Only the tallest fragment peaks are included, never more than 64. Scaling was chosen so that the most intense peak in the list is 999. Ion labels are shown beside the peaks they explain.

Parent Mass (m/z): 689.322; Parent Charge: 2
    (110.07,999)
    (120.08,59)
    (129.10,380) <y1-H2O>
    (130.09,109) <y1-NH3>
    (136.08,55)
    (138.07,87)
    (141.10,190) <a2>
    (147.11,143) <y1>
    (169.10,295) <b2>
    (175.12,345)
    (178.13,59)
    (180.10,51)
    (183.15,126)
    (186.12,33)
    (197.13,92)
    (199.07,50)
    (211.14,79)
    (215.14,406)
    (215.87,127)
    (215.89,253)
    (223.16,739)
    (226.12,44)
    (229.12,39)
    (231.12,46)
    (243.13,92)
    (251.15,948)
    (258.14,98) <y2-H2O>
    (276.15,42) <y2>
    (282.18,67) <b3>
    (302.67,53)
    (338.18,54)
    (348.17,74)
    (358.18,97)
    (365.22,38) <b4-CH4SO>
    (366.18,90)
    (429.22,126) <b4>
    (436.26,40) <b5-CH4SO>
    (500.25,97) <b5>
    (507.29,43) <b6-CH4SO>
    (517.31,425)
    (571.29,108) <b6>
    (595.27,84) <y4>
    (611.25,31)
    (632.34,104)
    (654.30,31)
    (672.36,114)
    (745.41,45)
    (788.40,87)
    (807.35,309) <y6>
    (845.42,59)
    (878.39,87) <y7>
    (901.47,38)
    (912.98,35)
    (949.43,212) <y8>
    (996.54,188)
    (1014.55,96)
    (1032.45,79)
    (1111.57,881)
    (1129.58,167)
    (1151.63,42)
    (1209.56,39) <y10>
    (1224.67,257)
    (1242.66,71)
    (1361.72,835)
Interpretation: APLM(ox)AAPDW(kyn)EEK
Match confidence: 0.85
PTMs: oxidation on M4 and oxidation to kynurenine on W9
Theoretical neutral mass: 1376.6282 Da
Intensity explained: 22%
Bond coverage: 8 of 11
From protein: Uncharacterized protein (LOC100827723, I1IQE0)
Residues: 155-166
Protein's organism: Brachypodium distachyon
Residues the ladder does not order: A1-P2, P7-D8, W9-E10

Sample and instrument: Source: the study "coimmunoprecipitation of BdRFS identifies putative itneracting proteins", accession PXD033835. This sample is of Brachypodium distachyon origin. The sample: material: leaf; health: healthy; extract: co-immunoprecipitation eluate, in-gel trypsin digest. The protease here was trypsin. The data come from Q Exactive HF. Where isotope peaks gave a fragment's charge, it was converted to its singly charged m/z.